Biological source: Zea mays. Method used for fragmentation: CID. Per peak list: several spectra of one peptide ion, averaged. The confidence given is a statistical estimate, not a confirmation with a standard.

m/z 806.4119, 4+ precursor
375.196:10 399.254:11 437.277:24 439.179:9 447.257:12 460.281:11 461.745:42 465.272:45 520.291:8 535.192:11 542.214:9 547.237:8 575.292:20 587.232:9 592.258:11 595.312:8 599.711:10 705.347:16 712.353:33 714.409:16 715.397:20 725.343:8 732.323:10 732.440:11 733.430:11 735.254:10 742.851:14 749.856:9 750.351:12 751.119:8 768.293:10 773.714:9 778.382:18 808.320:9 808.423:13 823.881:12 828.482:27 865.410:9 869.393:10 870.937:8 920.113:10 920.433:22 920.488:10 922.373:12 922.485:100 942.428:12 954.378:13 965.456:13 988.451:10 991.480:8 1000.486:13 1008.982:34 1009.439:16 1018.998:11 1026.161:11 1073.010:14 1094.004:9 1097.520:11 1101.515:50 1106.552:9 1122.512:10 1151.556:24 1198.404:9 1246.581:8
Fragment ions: 922.485 -> y8 | 1101.515 -> b19(2+) | 465.272 -> b4 | 461.745 -> y8(2+) | 1008.982 -> b17(2+) | 712.353 -> y6 | 437.277 -> a4 | 920.433 -> y24(3+) iso1 | 575.292 -> y5 | 714.409 -> b7-H2O | 705.347 -> internal-PLHDEI | 1073.010 -> b18(2+) | 742.851 -> y13(2+) | 808.423 -> y7-NH3 | 942.428 -> y16(2+) | 447.257 -> b4-H2O | 1026.161 -> b27(3+) | 732.440 -> b7 | 592.258 -> internal-PLHDE | 1097.520 -> y18(2+) | 460.281 -> y4 | 920.113 -> y24(3+) | 749.856 -> y26(4+) | 595.312 -> y11-NH3(2+)
Top hit: ILTHPGIPTVFYDHFYDQGVPLHDEIAK, fairly high, 90%
Formula: C152H220N36O42
Calculated monoisotopic mass: 3221.6186 Da
Explained intensity: 55%
Cleavages seen: 14 of 27